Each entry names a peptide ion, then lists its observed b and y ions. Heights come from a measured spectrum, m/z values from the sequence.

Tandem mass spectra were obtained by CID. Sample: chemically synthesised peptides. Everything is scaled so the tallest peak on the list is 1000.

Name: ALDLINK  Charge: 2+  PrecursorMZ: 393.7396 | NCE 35
185.128,250 <b2>
261.156,40 <y2>
300.155,80 <b3>
358.221,20 <y6^2>
374.240,90 <y3>
413.239,50 <b4>
487.324,70 <y4>
526.324,50 <b5>
602.351,1000 <y5>
640.366,10 <b6>
715.435,20 <y6>

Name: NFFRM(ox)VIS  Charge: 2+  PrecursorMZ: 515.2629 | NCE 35
219.134,70 <y2>
262.119,30 <b2>
283.148,10 <b4^2>
356.665,20 <b5^2>
406.200,260 <b6^2>
409.187,90 <b3>
462.742,1000 <b7^2>
465.238,20 <y4>
621.339,20 <y5>
712.324,20 <b5>
768.407,130 <y6>
811.392,260 <b6>
924.476,20 <b7>

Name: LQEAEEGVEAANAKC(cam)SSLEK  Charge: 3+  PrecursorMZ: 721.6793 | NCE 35
242.150,40 <b2>
371.193,30 <b3>
442.230,10 <b4>
700.315,10 <b6>
703.851,30 <y13^2>
732.362,80 <y14^2>
796.883,110 <y15^2>
861.404,120 <y16^2>
896.923,250 <y17^2>
961.444,1000 <y18^2>
1025.473,20 <y19^2>

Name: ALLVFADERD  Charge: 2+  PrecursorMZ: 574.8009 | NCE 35
185.128,100 <b2>
290.146,40 <y2>
298.213,320 <b3>
376.664,30 <y6^2>
397.281,360 <b4>
419.188,80 <y3>
426.198,20 <y7^2>
482.740,190 <y8^2>
508.282,690 <b9^2>
534.215,220 <y4>
539.282,30 <y9^2>
544.349,260 <b5>
605.253,330 <y5>
615.386,180 <b6>
730.413,60 <b7>
752.321,1000 <y6>
851.389,390 <y7>
859.456,20 <b8>
964.473,200 <y8>
1015.557,20 <b9>

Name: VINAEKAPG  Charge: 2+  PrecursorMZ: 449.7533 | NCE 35
173.092,430 <y2>
186.616,40 <y4^2>
213.160,320 <b2>
244.129,30 <y3>
327.203,140 <b3>
328.192,20 <b6^2>
343.677,150 <y7^2>
363.711,10 <b7^2>
372.224,80 <y4>
398.240,160 <b4>
400.219,50 <y8^2>
412.237,110 <b8^2>
501.267,180 <y5>
527.282,50 <b5>
572.304,190 <y6>
655.377,50 <b6>
686.347,1000 <y7>
726.414,740 <b7>
799.431,20 <y8>

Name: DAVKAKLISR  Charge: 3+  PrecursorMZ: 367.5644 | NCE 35
175.119,30 <y1>
187.071,150 <b2>
188.121,30 <y3^2>
244.663,190 <y4^2>
262.151,270 <y2>
286.140,30 <b3>
307.187,20 <b6^2>
308.711,10 <y5^2>
344.229,70 <y6^2>
375.235,270 <y3>
408.277,220 <y7^2>
414.235,10 <b4>
420.271,20 <b8^2>
457.811,1000 <y8^2>
485.272,40 <b5>
488.319,130 <y4>
493.329,60 <y9^2>
613.367,100 <b6>
687.451,30 <y6>

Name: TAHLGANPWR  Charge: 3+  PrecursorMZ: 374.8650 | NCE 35
175.119,35 <y1>
229.629,812 <y3^2>
276.150,24 <b6^2>
286.651,129 <y4^2>
333.172,247 <b7^2>
361.198,94 <y2>
407.222,12 <y7^2>
423.235,12 <b4>
458.251,1000 <y3>
475.751,47 <y8^2>
480.257,12 <b5>
511.270,47 <y9^2>
551.294,141 <b6>
572.294,24 <y4>
665.337,188 <b7>

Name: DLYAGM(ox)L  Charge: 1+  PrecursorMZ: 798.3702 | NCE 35
279.137,60 <y2>
336.159,130 <y3>
392.182,110 <b3>
407.196,250 <y4>
463.219,120 <b4>
520.240,100 <b5>
570.259,710 <y5>
667.276,1000 <b6>
683.343,40 <y6>